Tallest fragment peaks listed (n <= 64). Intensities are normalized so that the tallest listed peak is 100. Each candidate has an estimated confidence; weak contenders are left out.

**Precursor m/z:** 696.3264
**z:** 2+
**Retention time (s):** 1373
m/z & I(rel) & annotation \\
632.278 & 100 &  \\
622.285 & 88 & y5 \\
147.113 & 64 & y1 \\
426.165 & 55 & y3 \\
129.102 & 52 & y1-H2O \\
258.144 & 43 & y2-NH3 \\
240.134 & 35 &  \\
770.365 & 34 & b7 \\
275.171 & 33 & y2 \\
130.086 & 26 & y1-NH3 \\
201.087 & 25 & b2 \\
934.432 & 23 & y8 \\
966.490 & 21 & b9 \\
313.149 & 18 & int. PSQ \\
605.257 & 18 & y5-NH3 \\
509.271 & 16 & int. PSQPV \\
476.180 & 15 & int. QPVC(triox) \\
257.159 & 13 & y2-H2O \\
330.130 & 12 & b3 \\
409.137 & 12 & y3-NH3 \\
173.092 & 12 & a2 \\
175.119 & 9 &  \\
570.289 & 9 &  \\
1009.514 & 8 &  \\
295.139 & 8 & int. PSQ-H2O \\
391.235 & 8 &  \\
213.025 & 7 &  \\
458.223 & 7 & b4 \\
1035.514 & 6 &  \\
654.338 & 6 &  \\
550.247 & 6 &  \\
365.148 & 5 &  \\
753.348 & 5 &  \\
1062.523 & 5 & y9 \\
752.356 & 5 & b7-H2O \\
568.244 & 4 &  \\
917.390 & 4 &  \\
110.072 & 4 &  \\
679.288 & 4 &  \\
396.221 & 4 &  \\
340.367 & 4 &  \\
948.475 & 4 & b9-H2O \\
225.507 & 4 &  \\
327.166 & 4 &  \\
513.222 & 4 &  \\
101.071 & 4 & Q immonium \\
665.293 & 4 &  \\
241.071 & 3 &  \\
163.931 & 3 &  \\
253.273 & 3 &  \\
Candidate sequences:
1. AEEKPSQPVC(triox)QK, probability 0.90
Modified residues: trioxidation on C10; Chemical formula: C56H94N16O23S; Matched intensity: 71%; Bonds covered: 7 of 11; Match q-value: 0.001; Neutral mass: 1390.638 Da

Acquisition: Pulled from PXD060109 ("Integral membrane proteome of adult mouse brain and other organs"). Taxon: Mus musculus. Sample details: genotype: wild type; material: intestine; extract: integral membrane fraction (carbonate-extracted); time: adult. The peptides result from digestion with trypsin.